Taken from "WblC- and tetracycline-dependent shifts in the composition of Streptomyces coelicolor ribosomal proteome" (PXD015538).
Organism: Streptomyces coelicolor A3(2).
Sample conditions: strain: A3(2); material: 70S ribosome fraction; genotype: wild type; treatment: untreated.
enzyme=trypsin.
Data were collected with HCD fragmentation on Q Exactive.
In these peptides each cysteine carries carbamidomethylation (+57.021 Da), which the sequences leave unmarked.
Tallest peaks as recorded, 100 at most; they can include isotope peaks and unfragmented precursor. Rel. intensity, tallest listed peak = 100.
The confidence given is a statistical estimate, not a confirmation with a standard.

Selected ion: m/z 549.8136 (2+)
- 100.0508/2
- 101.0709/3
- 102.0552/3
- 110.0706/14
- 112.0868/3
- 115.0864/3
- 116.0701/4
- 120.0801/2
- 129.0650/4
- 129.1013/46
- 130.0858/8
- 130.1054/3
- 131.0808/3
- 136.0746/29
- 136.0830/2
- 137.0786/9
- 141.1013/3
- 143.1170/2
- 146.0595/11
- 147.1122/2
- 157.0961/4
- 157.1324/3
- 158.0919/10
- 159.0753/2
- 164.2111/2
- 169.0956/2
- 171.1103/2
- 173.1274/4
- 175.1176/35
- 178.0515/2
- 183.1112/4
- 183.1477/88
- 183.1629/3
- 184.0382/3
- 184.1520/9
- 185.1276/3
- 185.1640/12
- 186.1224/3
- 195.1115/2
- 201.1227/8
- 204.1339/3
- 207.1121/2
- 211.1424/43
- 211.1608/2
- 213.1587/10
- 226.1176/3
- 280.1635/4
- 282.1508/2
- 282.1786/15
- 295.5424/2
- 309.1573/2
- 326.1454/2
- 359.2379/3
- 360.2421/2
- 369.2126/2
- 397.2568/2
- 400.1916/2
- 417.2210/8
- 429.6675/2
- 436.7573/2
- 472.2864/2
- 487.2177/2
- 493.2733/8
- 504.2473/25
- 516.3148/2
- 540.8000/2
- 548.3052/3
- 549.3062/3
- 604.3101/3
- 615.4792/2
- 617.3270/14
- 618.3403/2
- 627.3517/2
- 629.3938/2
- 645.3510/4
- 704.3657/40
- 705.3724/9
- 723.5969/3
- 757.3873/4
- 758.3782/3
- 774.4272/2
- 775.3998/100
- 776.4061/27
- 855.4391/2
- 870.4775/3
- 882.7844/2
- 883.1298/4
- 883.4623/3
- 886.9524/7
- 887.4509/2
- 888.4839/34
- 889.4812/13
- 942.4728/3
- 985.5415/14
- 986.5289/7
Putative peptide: IPIASLSGGQR - 0.99
Modified residues: none | Calculated monoisotopic mass: 1097.6193 Da | Error: -6.1 ppm | Explained intensity: 65% | Bond coverage: 8 of 10 | Source protein: Probable ABC-transport system ATP binding protein (SCO6010, O50504) | Position in protein: 139-149
Annotation: 775.3998 (y8), 183.1477 (a2), 211.1424 (b2), 704.3657 (y7), 175.1176 (y1), 888.4839 (y9), 776.4061 (y8+i), 504.2473 (y5), 282.1786 (internal PIA), 985.5415 (y10), 617.3270 (y6), 889.4812 (y9+i), 158.0919 (y1-NH3), 705.3724 (y7+i), 184.1520 (a2+i), 493.2733 (y10^2), 201.1227 (internal SL), 417.2210 (y4), 183.1112 (internal SL-H2O), 173.1274 (internal SL-CO), 757.3873 (y8-H2O), 131.0808 (internal AS-CO), 101.0709 (Q immonium), 185.1276 (internal IA), 758.3782 (y8-NH3), 112.0868 (R-NH3 immonium), 157.1324 (internal IA-CO), 870.4775 (y9-H2O), 369.2126 (internal PIAS), 487.2177 (y5-NH3), 400.1916 (y4-NH3), 540.8000 (prec-H2O^2), 159.0753 (internal AS)